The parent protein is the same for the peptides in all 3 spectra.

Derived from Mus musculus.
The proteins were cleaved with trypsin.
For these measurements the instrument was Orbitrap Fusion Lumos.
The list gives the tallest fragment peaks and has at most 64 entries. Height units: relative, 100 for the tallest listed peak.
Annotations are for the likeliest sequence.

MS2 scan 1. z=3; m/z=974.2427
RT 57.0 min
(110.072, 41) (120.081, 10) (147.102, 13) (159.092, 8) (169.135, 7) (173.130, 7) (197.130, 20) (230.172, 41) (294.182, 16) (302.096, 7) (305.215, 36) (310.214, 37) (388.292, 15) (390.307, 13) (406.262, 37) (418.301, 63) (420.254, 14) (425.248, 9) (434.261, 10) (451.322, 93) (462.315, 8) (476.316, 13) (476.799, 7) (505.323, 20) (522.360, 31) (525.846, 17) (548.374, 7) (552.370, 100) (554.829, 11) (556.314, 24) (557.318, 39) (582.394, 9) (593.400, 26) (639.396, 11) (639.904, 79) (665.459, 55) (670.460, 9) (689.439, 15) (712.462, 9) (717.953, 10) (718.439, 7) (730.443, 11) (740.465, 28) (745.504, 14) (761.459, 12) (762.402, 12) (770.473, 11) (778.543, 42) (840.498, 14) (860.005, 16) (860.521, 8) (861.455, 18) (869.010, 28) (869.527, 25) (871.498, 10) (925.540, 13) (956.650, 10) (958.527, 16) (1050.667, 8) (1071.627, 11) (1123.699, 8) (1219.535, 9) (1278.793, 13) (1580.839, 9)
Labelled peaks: 451.322 (y1) | 522.360 (y2) | 593.400 (y3) | 740.465 (y4) | 871.498 (y5) | 958.527 (y6) | 1071.627 (y7) | 476.316 (b3^2+) | 1050.667 (b4) | 525.846 (b4^2+) | 582.394 (b5^2+) | 1278.793 (b6) | 639.904 (b6^2+) | 689.439 (b7^2+) | 717.953 (b8^2+) | 761.459 (b9^2+) | 840.498 (b11^2+) | 869.010 (b12^2+) | 925.540 (b13^2+) | 505.323 (y2-NH3) | 860.005 (b12-H2O^2+) | 120.081 (F immonium) | 305.215 (cleaved tag)
Best hit: [+304.2071]-DK[+304.2071]VVLDVGSGTGILSMFAAK[+304.2071]
Probability correct: 99%
Close rivals: none

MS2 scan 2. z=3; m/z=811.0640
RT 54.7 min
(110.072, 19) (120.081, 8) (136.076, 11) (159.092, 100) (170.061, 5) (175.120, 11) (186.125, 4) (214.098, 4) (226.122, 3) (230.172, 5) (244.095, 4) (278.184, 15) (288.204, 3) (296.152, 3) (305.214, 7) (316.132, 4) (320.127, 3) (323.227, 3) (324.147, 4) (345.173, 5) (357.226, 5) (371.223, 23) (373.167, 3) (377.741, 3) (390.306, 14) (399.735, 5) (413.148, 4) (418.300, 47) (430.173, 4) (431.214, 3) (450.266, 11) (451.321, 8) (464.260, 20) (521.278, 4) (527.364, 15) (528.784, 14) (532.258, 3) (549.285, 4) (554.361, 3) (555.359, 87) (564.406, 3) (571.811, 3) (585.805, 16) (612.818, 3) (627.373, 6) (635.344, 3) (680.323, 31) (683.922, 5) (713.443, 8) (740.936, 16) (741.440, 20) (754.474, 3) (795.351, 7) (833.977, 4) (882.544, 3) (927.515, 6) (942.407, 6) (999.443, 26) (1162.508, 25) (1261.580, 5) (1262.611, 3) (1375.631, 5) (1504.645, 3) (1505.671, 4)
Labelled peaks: 175.120 (y1) | 288.204 (y2) | 549.285 (y4) | 680.323 (y5) | 795.351 (y6) | 999.443 (y8) | 1162.508 (y9) | 1261.580 (y10) | 1375.631 (y11) | 1504.645 (y12) | 418.300 (b1) | 555.359 (b2) | 278.184 (b2^2+) | 741.440 (b3) | 371.223 (b3^2+) | 927.515 (b4) | 464.260 (b4^2+) | 528.784 (b5^2+) | 585.805 (b6^2+) | 635.344 (b7^2+) | 431.214 (y3-NH3) | 532.258 (y4-NH3) | 390.306 (a1) | 527.364 (a2) | 713.443 (a3) | 244.095 (int(EN)) | 296.152 (int(HW-CO)) | 316.132 (int(WE)) | 320.127 (int(GFD)) | 324.147 (int(HW)) | 345.173 (int(WW-CO)) | 373.167 (int(WW)) | 430.173 (int(WEN)) | 110.072 (H immonium) | 120.081 (F immonium) | 136.076 (Y immonium) | 159.092 (W immonium) | 305.214 (cleaved tag)
Best hit: [+304.2071]-IHWWENVYGFDMTC[+57.0215]IR
Probability correct: 99%
Close rivals: none

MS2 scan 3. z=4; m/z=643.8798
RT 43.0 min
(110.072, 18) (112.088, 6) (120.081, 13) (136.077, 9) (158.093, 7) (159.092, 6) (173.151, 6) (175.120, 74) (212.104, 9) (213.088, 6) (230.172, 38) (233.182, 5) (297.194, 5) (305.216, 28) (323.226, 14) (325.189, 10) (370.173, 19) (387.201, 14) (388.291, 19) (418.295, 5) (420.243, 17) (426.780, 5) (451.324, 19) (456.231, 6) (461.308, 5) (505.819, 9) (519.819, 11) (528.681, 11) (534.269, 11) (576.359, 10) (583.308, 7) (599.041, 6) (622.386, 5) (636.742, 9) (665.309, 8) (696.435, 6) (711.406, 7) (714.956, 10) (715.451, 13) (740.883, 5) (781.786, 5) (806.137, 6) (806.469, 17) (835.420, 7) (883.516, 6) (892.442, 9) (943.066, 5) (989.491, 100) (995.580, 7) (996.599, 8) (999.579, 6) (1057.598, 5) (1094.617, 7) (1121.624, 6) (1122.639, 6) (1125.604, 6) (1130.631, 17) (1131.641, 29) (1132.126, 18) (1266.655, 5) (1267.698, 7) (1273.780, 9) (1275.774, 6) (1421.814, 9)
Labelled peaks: 175.120 (y1) | 387.201 (y3) | 534.269 (y4) | 665.309 (y5) | 835.420 (y7) | 892.442 (y8) | 989.491 (y9) | 1421.814 (y10) | 711.406 (y10^2+) | 420.243 (b1) | 426.780 (b2^2+) | 519.819 (b3^2+) | 576.359 (b4^2+) | 528.681 (b5^3+) | 599.041 (b8^3+) | 636.742 (b9^3+) | 158.093 (y1-NH3) | 370.173 (y3-NH3) | 212.104 (int(PGG)) | 213.088 (int(PD)) | 325.189 (int(PGGL)) | 456.231 (int(PGGLM)) | 112.088 (R-NH3 immonium) | 120.081 (F immonium) | 159.092 (W immonium) | 305.216 (cleaved tag)
Best hit: [+304.2071]-DK[+304.2071]WLK[+304.2071]PGGLMFPDR
Probability correct: 99%
Close rivals: none

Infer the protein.
Protein arginine N-methyltransferase 8 (Prmt8, Q6PAK3).

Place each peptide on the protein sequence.
DKVVLDVGSGTGILSMFAAK (112-131), DKWLKPGGLMFPDR (205-218), IHWWENVYGFDMTCIR (236-251).

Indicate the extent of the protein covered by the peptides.
The covered part amounts to 50 of 394 residues (13%).